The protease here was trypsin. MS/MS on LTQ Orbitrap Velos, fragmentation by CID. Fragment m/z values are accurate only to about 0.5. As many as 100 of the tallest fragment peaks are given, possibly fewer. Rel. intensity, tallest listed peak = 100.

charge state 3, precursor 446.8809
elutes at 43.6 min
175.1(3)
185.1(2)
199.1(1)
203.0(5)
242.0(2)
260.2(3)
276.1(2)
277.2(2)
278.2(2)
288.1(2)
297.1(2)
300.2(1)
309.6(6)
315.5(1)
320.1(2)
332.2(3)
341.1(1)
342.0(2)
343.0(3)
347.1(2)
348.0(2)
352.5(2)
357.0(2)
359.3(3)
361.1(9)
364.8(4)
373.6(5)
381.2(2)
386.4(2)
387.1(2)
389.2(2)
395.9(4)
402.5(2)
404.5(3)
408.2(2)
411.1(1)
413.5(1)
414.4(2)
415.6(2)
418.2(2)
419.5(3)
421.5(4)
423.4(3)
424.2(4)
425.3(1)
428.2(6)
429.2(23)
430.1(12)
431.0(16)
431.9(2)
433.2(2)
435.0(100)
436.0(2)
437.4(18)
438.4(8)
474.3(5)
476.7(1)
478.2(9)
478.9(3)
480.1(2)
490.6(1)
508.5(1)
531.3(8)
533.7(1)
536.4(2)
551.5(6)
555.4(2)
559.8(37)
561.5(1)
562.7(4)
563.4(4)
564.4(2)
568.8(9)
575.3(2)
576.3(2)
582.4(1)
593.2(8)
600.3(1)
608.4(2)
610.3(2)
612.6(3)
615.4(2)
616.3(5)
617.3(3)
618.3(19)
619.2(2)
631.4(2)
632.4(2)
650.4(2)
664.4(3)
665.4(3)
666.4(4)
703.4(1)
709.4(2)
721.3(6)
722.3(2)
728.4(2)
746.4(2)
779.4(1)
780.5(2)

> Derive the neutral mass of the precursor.
Applying (m/z − 1.00728) × 3 yields 1337.621 Da.

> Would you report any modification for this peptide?
No modification to report.

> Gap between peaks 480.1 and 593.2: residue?
gap=113.1; residue=leucine or isoleucine (L/I); residue mass=113.1

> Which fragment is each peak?
203.0: b2, 359.3: y3, 361.1: b6^2+, 373.6: y7^2+, 474.3: y4, 478.2: y9-18^2+, 480.1: b4, 531.3: y5, 559.8: y10-18^2+, 568.8: y10^2+, 593.2: b5, 618.3: y6, 619.2: y6 iso1, 721.3: b6, 722.3: b6 iso1

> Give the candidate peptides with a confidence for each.
DSYNLQSGDALR
Probability correct: 99%

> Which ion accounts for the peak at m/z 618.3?
Identity of m/z 618.3: y6 - the last 6 residues (SGDALR), charge 1+.

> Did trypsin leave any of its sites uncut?
The peptide contains none.

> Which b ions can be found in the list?
b2, b4, b5 and b6.